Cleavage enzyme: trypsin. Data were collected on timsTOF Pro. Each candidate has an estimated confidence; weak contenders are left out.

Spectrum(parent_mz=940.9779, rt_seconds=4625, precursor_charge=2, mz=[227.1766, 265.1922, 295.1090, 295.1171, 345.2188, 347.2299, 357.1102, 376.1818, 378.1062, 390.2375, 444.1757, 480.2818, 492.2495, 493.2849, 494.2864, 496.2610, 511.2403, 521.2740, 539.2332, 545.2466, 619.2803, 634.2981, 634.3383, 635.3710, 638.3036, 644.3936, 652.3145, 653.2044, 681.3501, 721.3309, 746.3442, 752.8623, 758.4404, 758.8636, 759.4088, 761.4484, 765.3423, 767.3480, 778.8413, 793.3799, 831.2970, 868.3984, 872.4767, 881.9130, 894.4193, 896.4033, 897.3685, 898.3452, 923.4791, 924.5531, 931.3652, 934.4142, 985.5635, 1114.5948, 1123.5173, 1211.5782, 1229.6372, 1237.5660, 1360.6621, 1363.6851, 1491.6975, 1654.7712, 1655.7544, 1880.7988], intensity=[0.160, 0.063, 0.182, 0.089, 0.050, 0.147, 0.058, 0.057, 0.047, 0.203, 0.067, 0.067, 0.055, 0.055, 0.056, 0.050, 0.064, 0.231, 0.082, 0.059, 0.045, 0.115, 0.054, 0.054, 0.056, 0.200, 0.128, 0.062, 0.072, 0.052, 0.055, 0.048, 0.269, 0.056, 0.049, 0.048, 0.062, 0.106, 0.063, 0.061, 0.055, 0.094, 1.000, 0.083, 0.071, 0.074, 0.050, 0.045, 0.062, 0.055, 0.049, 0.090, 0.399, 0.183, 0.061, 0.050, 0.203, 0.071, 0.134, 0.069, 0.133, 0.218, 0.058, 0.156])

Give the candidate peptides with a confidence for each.
ILYMMDEINNPSLTVK
Probability correct: 0.99
Close rivals: none close

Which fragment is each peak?
b_2: 227.18
int. YM: 295.11
y_3: 347.23
b_3: 390.24
y_9++: 493.28
b_4: 521.27
int. LYMM: 539.23
b_5-H2O: 634.30
y_6: 644.39
b_5: 652.31
y_7: 758.44
b_6: 767.35
y_8: 872.48
b_7: 896.40
y_9: 985.56
y_10: 1114.59
b_9: 1123.52
y_11: 1229.64
b_10: 1237.57
y_12: 1360.66
y_13: 1491.70
y_14: 1654.77

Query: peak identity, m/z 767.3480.
The peak at m/z 767.3480 is the ion b_6, which here means the first 6 residues (ILYMMD), charge 1+.